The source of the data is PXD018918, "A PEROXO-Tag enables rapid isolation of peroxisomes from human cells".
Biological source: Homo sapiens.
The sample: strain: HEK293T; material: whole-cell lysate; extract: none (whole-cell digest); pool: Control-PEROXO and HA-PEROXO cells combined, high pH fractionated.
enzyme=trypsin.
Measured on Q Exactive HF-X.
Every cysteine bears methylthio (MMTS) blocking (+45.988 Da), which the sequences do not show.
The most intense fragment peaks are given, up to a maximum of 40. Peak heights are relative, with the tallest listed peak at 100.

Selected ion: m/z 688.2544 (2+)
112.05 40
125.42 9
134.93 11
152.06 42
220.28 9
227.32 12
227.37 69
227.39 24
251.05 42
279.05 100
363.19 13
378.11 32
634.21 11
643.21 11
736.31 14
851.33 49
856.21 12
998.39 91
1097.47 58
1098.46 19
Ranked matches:
1. CEVFDDEEESK	0.99
Mass error: -0.9 ppm | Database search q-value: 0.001 | Organism: Homo sapiens | Precursor neutral mass: 1374.494 Da | Order not fixed by the main ion series: C1-E2, D6-E8, E9-K11
Fragment ions: b2 at 279.05, y8 at 998.39, y9 at 1097.47, y7 at 851.33, a2 at 251.05, b3 at 378.11, y6 at 736.31, y3 at 363.19